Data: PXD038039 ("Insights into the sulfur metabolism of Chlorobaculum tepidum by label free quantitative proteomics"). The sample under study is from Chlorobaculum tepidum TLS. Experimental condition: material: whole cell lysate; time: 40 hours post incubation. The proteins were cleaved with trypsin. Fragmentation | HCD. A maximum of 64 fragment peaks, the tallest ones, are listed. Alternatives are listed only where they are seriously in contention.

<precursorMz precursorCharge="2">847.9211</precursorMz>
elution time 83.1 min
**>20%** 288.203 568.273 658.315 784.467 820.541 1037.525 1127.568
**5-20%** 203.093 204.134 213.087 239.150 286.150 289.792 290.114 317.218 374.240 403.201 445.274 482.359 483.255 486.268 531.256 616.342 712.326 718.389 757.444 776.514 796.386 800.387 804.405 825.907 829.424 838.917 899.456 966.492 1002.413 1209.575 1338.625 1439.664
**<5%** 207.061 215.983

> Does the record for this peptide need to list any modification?
No reportable modification.

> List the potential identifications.
VRTEGDAAVLDYTER
Probability: 0.99

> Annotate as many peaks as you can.
568.27 is y4, 796.39 is y6, 966.49 is y8, 1037.53 is y9, 1209.58 is y11, 1338.63 is y12, 1439.66 is y13, 486.27 is b4, 658.32 is b6, 800.39 is b8, 899.46 is b9, 1127.57 is b11, 286.15 is y2-H2O, 239.15 is b2-NH3, 712.33 is b7-NH3, 838.92 is precursor-H2O^2

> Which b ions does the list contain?
b4, b6, b8, b9 and b11.

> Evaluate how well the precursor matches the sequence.
Calc. m/z 847.9208, error +0.3 ppm.

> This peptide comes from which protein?
Histidinol dehydrogenase (hisD, Q8KEY6), residues 39 to 53.